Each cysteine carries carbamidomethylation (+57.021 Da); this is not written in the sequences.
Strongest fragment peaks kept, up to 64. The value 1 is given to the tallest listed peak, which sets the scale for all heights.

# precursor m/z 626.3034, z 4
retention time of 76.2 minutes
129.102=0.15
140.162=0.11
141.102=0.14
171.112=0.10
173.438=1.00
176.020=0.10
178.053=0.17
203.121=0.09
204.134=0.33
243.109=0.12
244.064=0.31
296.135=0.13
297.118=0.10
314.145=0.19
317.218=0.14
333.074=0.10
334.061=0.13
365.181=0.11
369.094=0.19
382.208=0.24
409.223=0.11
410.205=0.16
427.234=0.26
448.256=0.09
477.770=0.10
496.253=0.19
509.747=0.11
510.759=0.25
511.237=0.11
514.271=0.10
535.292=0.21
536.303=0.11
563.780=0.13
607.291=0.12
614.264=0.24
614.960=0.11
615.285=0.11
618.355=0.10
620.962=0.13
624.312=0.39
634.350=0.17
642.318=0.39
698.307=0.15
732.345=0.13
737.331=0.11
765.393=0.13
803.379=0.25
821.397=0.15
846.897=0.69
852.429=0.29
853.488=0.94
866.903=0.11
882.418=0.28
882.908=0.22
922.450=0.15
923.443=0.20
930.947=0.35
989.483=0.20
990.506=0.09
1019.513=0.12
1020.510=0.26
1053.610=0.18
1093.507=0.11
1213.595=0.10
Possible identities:
#1 QNAISQPASGSTFSHHSMVSMLGK	secure
Mods: none; Molecular formula: C105H168N32O35S2; Theoretical neutral mass: 2501.1791 Da; Explained intensity: 48%; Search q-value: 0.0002; Residues whose order the peaks leave open: Q1-N2, G10-F13, G23-K24
Interpreted peaks: 846.897 (y16 2+), 642.318 (b6), 624.312 (b6-H2O), 930.947 (y18 2+), 204.134 (y2), 852.429 (y8), 882.418 (y17 2+), 427.234 (b4), 803.379 (y15 2+), 535.292 (y5), 989.483 (y9), 496.253 (b5-H2O), 314.145 (b3), 634.350 (y6), 410.205 (b4-NH3), 129.102 (y1-H2O), 317.218 (y3), 620.962 (y18 3+), 296.135 (b3-H2O), 563.780 (y10 2+), 765.393 (y7), 607.291 (y11 2+), 243.109 (b2), 409.223 (b4-H2O), 1093.507 (b21 2+), 1213.595 (y11), 514.271 (b5), 297.118 (b3-NH3), 171.112 (internal-LG), 448.256 (y4)

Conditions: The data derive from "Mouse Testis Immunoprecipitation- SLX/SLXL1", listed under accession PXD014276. The biological source of the sample is Mus musculus. Immunoprecipitation of SLX/SLXL1 from mouse testis lysate followed by mass spectrometry. Testes from wild type, Slx knockout, Slxl1 knockout and double knockout males were compared to identify interacting proteins. The sample: material: testis lysate; treatment: SLX/SLXL1 antibody immunoprecipitation. The peptides come from proteins digested with trypsin. Fragmentation method: HCD.